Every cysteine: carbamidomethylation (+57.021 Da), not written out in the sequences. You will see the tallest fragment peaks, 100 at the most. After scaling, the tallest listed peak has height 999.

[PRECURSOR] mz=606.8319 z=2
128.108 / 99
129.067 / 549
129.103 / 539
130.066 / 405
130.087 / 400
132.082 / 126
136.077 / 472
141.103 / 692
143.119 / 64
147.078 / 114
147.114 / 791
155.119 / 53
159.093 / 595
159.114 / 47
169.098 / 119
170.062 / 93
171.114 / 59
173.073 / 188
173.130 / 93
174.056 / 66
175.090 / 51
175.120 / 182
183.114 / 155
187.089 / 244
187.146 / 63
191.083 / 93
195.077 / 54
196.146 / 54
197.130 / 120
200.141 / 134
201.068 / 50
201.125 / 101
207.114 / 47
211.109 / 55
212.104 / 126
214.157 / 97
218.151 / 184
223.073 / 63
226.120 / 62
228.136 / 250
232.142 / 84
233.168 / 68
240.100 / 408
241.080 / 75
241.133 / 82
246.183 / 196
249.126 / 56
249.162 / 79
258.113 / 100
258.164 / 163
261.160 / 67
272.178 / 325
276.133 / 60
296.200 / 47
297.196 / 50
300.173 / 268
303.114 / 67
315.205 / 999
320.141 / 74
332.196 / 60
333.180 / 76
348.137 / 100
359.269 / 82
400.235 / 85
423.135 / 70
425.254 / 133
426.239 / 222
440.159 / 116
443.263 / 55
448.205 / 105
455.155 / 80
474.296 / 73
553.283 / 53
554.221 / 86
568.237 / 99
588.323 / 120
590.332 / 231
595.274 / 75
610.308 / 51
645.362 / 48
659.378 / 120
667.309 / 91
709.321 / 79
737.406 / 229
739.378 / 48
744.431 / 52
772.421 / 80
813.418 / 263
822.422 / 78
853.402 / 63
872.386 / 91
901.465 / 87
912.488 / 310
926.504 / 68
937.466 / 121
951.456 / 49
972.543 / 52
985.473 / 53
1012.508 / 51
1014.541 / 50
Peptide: none found
Measured neutral mass: 1211.649 Da

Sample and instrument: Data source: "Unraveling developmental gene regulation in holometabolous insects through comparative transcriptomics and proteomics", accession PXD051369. Biological source: Bombyx mori. Sample conditions: material: whole animal; time: egg, freshly laid (white); stage: egg. The protease here was trypsin. Instrument and fragmentation method: Orbitrap Exploris 480, HCD.